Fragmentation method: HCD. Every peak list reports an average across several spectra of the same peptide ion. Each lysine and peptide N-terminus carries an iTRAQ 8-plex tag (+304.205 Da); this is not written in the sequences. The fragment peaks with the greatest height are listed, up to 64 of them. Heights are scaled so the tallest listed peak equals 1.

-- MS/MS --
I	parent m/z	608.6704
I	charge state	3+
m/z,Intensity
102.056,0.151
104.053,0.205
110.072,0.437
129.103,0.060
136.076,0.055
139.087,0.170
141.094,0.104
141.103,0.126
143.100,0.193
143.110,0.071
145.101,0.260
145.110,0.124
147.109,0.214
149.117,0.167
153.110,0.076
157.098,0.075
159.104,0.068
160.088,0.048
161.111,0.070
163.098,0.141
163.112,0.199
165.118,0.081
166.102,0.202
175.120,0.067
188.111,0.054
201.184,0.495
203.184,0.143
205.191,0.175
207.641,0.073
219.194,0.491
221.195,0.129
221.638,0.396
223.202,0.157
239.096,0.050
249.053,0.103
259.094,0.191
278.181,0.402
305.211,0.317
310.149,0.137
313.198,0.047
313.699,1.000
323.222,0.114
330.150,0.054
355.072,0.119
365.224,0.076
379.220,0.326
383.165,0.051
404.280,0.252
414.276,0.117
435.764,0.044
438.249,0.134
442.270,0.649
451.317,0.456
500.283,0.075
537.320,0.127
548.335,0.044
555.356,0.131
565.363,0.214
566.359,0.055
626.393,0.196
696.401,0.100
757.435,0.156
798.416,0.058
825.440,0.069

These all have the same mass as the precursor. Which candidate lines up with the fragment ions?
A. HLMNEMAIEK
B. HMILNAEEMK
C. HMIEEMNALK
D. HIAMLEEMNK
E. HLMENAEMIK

D fits best.

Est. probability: 99%
Assigned peaks: {"102.056": "Imm-E", "104.053": "Imm-M", "110.072": "Imm-H", "221.638": "b1++", "259.094": "internal EE", "278.181": "b2++", "305.211": "cleaved tag", "313.699": "b3++", "379.220": "b4++", "414.276": "a1", "435.764": "b5++", "442.270": "b1", "451.317": "y1", "500.283": "b6++", "548.335": "y2-NH3", "555.356": "b2", "565.363": "y2", "566.359": "y2 iso1", "626.393": "b3", "696.401": "y3", "757.435": "b4", "825.440": "y4"}